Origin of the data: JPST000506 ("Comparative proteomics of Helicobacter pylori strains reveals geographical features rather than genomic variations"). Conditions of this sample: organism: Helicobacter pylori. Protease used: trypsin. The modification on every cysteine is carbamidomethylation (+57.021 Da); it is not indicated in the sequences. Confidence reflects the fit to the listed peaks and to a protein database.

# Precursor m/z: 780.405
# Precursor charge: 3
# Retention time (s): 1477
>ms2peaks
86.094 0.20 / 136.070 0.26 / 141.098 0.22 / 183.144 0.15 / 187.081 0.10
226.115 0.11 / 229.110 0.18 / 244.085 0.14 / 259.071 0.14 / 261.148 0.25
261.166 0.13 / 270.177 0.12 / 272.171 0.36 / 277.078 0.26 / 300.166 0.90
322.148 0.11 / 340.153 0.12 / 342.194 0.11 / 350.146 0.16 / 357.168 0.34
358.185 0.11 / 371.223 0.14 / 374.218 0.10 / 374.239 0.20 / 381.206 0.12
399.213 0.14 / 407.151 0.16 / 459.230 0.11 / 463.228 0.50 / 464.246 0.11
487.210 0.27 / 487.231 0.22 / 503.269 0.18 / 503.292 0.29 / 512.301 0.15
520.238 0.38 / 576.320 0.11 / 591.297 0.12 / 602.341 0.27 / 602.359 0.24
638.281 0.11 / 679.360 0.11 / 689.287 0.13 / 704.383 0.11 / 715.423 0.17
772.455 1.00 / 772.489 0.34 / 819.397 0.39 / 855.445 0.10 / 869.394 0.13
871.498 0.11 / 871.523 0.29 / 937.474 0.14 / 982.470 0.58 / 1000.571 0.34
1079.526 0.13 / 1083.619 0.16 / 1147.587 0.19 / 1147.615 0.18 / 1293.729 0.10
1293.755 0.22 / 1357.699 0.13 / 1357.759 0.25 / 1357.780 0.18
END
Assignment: IWYLQDYPLM[Oxidation]EVGIVELNK (confident, 99%)
PTMs: oxidation on M10
Calculated monoisotopic mass: 2338.1919 Da
Intensity explained: 49%
Cleavages seen: 15 of 18
Protein's organism: Helicobacter pylori
Neutral mass: 2338.193 Da
Residues whose order the peaks leave open: I1-W2, L17-K19
Labelled peaks: imm. L/I 86.09, a2 272.17, b2 300.17, y3 374.24, b3 463.23, y4 503.29, internal YLQD 520.24, b4 576.32, internal WYLQ 591.30, y5 602.36, y12(2+) 679.36, b5 704.38, y6 715.42, y7 772.46, b6 819.40, y8 871.52, b7 982.47, y9 1000.57, b8 1079.53, y10 1147.62, y12 1357.76